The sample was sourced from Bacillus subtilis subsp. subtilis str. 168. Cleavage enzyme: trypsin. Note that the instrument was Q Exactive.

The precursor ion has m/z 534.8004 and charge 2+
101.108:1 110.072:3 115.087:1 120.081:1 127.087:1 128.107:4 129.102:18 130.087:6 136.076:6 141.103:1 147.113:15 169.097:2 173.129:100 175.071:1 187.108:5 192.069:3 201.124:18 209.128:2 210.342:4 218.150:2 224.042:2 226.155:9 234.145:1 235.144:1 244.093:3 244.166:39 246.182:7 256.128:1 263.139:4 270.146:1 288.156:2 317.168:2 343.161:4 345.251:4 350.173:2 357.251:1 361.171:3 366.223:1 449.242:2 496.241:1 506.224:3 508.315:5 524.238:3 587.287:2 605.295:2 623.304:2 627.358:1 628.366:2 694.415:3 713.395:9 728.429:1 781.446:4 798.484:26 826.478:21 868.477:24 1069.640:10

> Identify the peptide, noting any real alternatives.
SLSSSVYVVK (confident)

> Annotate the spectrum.
imm(K)	101.11
y1-H2O	129.10
y1-NH3	130.09
imm(Y)	136.08
y1	147.11
int(SV-H2O)	169.10
a2	173.13
int(SS)	175.07
int(SV)	187.11
b2	201.12
int(VY-CO)	235.14
y2	246.18
int(VY)	263.14
b3-H2O	270.15
b3	288.16
y3	345.25
int(SVY)	350.17
int(SSSV)	361.17
int(SVYV)	449.24
y4	508.32
y6	694.42
y7	781.45
y8	868.48